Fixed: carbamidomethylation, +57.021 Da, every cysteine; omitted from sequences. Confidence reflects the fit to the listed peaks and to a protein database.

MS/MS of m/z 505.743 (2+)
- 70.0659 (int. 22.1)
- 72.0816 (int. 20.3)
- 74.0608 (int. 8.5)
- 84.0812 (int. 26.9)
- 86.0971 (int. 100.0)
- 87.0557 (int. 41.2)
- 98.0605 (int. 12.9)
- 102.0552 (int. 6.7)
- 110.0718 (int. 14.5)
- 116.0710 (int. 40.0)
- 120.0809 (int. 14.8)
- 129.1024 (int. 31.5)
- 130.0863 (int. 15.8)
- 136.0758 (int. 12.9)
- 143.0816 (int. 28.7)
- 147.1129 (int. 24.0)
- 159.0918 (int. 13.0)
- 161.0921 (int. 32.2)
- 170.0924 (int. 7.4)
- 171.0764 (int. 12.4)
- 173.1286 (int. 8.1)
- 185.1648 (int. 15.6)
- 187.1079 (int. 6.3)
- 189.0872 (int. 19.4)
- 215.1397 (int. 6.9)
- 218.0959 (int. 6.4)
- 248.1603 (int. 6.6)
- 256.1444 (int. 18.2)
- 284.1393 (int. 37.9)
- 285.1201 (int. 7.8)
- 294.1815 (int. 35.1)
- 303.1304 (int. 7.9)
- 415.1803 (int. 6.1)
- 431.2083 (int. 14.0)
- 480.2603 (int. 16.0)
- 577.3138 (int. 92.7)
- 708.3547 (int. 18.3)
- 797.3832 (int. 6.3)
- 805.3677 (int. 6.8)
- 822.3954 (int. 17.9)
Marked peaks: 70.0659 (imm(P)); 74.0608 (imm(T)); 84.0812 (imm(K-NH3)); 87.0557 (imm(N)); 120.0809 (imm(F)); 129.1024 (y1-H2O+); 130.0863 (y1-NH3+); 147.1129 (y1+); 159.0918 (imm(W)); 161.0921 (a2+); 171.0764 (b2-H2O+); 189.0872 (b2+); 256.1444 (int PW-CO); 284.1393 (int PW); 285.1201 (b3-H2O+); 294.1815 (y2+); 303.1304 (b3+); 415.1803 (int MPW); 431.2083 (int PWF); 480.2603 (y3+); 577.3138 (y4+); 708.3547 (y5+); 805.3677 (y6-NH3+); 822.3954 (y6+)
ID: STNMPWFK, secure
Chemical formula: C47H67N11O12S | Intensity explained: 64% | Bonds covered: 6 of 7 | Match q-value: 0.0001 | Protein: Elongation factor 1-alpha (G4VAD2) | Location: 205-212 | Organism: Schistosoma mansoni

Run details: Organism of origin: Schistosoma mansoni. Conditions of this sample: material: esophageal fragment; time: adult, 45 days after mouse infection. The peptides result from digestion with trypsin.